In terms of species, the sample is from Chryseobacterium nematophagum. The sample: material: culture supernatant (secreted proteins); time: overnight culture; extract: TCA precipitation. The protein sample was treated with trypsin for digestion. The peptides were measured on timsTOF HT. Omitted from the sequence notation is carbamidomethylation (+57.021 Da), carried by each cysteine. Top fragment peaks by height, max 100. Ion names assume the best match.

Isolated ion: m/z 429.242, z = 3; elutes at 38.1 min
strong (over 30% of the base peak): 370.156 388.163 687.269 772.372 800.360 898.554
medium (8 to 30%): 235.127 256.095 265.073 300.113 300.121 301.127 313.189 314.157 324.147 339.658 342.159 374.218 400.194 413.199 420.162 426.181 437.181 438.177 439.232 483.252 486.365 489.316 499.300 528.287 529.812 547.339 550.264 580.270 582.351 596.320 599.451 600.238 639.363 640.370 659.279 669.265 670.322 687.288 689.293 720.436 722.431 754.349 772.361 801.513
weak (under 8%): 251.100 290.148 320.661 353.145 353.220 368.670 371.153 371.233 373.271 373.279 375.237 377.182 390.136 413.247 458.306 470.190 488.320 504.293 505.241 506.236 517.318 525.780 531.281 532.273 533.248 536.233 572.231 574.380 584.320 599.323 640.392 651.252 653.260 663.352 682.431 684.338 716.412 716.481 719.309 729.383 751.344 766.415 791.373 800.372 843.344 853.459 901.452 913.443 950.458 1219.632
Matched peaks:
- y3, 373.28
- y4, 486.37
- y5, 599.45
- y7, 801.51
- y8, 898.55
- b2, 251.10
- b3, 388.16
- b6, 687.27
- b7, 800.36
- b8, 913.44
- b3-H2O, 370.16
- b6-H2O, 669.27
- a6, 659.28
- a7, 772.36
- int PSD, 300.12
- int HPSD, 437.18
Rank 1: SYHPSDLIILK
Probability correct: 99%
Modified residues: none; Elemental formula: C60H96N14O17; Share of listed intensity explained: 36%; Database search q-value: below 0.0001; Source protein: Phosphoribosylpyrophosphate synthetase (D1632_01565, A0A3M7LGH6); Location: 45-55; Species: Chryseobacterium nematophagum; Precursor neutral mass: 1284.704 Da; Stretches of unproven order: S1-Y2, S5-D6, I9-K11